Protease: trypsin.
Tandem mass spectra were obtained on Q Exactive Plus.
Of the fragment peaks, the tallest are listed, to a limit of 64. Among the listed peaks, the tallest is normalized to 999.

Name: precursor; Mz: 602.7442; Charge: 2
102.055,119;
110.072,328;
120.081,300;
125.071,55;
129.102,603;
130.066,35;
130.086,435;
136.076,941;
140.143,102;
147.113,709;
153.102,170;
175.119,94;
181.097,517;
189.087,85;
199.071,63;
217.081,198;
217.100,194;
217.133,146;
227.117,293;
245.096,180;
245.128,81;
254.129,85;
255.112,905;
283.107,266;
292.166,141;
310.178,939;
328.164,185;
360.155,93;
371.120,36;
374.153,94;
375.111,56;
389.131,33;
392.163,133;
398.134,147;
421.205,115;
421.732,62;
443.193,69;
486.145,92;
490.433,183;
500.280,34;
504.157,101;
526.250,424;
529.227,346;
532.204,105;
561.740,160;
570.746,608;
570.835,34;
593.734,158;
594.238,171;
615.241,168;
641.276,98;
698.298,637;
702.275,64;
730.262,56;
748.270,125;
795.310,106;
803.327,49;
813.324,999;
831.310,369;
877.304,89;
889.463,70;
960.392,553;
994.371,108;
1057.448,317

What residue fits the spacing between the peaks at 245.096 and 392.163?
With a residue mass of 147.068, phenylalanine (F) matches the gap of 147.067.

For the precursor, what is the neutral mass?
With 1.00728 as the proton mass, (m/z − 1.00728) × 2 = 1203.474 Da.

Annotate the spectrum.
E immonium = 102.055 | F immonium = 120.081 | y1-H2O+ = 129.102 | y1-NH3+ = 130.086 | Y immonium = 136.076 | y1+ = 147.113 | b2-CH4SO+ = 181.097 | SE-CO internal = 189.087 | SE-H2O internal = 199.071 | SE internal = 217.081 | a2+ = 217.100 | PF-CO internal = 217.133 | b2+ = 245.096 | PF internal = 245.128 | y2-H2O+ = 292.166 | y2+ = 310.178 | b3-CH4SO+ = 328.164 | PFD internal = 360.155 | b3-H2O+ = 374.153 | DGDS internal = 375.111 | GDSE internal = 389.131 | b3+ = 392.163 | y3-H2O+ = 421.205 | b4-CH4SO+ = 443.193 | y4+ = 526.250 | y9++ = 529.227 | PFDGD internal = 532.204 | precursor-CH4SO++ = 570.746 | precursor-H2O++ = 593.734 | precursor-H2O++ iso1 = 594.238 | b6-CH4SO+ = 615.241 | y5+ = 641.276 | y6+ = 698.298 | b7-CH4SO+ = 702.275 | y7-H2O+ = 795.310 | y7+ = 813.324 | b8-CH4SO+ = 831.310 | b8-H2O+ = 877.304 | y8+ = 960.392 | b9-CH4SO+ = 994.371 | y9+ = 1057.448

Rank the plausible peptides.
M[Oxidation]PFDGDSEYK
Match probability: 99%
Not ruled out: -

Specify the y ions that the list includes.
y1, y2, y4, y5, y6, y7, y8 and y9.

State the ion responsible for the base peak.
Assignment for m/z 813.324: y7+, i.e. the last 7 residues (DGDSEYK), charge 1+.

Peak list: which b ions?
b2 and b3.